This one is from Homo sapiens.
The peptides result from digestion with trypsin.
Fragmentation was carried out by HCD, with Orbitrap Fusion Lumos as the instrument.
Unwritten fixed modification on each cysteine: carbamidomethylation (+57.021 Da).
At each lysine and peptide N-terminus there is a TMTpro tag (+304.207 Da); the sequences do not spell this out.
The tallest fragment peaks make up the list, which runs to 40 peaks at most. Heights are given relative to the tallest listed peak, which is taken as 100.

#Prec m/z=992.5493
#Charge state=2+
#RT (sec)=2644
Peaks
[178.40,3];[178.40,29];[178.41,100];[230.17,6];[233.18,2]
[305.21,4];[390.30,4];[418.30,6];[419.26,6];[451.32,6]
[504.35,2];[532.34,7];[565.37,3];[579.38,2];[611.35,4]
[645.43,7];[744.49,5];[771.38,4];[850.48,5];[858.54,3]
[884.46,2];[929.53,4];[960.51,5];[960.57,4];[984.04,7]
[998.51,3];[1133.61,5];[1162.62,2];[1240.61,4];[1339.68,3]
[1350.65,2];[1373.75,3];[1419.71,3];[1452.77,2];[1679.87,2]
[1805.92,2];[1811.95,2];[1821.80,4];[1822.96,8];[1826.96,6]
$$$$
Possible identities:
#1 NILVNQNLCCK (prob. 99%)
Modified residues: only the fixed ones | Molecular formula: C72[13C]14H148N20[15N]4O24S2 | Precursor mass error: -2.5 ppm | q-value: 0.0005 | Protein: Ephrin type-A receptor 1 (EPHA1, P21709) | Species: Homo sapiens | Measured neutral mass: 1983.084 Da
Fragment ions: 305.21 [tag ion], 419.26 [b1], 451.32 [y1], 504.35 [a2], 532.34 [b2], 611.35 [y2], 645.43 [b3], 744.49 [b4], 771.38 [y3], 858.54 [b5], 884.46 [y4], 984.04 [prec-NH3^2+], 998.51 [y5], 1240.61 [y7], 1339.68 [y8], 1373.75 [b9], 1452.77 [y9]